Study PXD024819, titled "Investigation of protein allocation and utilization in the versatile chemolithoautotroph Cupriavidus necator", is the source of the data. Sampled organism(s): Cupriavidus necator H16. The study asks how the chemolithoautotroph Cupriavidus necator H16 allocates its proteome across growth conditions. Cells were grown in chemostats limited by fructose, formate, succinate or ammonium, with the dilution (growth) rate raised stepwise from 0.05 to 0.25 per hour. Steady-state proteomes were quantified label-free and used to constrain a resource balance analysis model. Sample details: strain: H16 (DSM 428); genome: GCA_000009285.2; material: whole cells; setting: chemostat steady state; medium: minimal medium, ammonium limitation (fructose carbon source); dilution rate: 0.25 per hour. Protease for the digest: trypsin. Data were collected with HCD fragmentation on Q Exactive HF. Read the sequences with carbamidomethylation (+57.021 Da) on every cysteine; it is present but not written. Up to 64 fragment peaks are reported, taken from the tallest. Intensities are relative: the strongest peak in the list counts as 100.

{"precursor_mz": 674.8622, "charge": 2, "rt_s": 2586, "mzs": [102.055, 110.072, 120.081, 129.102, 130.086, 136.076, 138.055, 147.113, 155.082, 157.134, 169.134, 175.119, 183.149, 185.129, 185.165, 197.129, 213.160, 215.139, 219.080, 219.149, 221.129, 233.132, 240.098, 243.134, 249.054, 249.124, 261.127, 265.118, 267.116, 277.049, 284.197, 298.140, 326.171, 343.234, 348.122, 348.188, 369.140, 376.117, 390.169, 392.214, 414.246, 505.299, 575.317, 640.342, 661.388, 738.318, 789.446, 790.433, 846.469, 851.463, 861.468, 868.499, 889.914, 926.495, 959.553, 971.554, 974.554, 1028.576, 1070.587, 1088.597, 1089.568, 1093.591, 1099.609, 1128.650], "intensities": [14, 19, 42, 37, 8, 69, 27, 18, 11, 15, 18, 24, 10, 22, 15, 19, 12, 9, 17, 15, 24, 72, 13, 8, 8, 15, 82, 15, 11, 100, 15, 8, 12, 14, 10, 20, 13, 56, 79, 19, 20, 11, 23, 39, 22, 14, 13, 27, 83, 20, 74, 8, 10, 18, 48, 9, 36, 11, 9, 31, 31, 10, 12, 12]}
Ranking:
1. M(ox)LEIGLTGGIGSGK - 0.99
Modified residues: oxidation on M1
Error: +2.3 ppm
Bonds covered: 7 of 13
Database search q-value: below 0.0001
From protein: Dephospho-CoA kinase (coaE, Q0K6N9)
Protein's organism: Cupriavidus necator
Precursor neutral mass: 1347.710 Da
Fragment ions: 147.113 [y1], 348.188 [y4], 575.317 [y7], 789.446 [y9], 846.469 [y10], 959.553 [y11], 1088.597 [y12], 261.127 [b2], 390.169 [b3], 129.102 [y1-H2O], 130.086 [y1-NH3], 1070.587 [y12-H2O], 197.129 [b2-CH4SO], 326.171 [b3-CH4SO], 233.132 [a2], 284.197 [IGL internal], 102.055 [immonium E]